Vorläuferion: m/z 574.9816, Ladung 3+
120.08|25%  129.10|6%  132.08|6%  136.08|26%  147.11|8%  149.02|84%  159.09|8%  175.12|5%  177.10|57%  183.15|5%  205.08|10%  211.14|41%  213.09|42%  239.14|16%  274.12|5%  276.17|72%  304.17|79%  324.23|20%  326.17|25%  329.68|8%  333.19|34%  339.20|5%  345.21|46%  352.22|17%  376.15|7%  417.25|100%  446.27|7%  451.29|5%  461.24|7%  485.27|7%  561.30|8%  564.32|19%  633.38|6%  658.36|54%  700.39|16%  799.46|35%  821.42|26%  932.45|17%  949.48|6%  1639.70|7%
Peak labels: 147.11 (y1 +K); 333.19 (y2 +W); 446.27 (y3 +I); 561.30 (y4 +D); 658.36 (y5 +P); 329.68 (y5++); 821.42 (y6 +Y); 949.48 (y7 +Q); 304.17 (b2 +[+57.0215]-FV); 417.25 (b3 +I); 564.32 (b4 +F); 129.10 (y1-H2O); 932.45 (y7-NH3); 177.10 (a1); 276.17 (a2); 183.15 (PI-CO internal); 211.14 (PI internal); 213.09 (PD internal); 326.17 (PDI internal); 339.20 (PIQ internal); 376.15 (YPD internal); 120.08 (imm. F); 136.08 (imm. Y); 159.09 (imm. W)
First choice: [+57.0215]-FVIFPIQYPDIWK - moderate
Precursor neutral mass: 1721.923 Da

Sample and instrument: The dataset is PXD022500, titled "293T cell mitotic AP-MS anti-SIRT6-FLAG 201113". In terms of species, the sample is from Homo sapiens. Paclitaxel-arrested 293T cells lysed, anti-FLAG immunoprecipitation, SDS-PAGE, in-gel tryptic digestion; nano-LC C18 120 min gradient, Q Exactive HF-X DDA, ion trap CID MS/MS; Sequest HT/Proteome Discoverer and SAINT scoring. The sample: strain: HEK293T; material: cells; treatment: paclitaxel (mitotic arrest); time: mitosis; medium: DMEM with 10% fetal bovine serum; extract: anti-FLAG immunoprecipitation, in-gel digest. The digestion used trypsin. Fragmentation = HCD.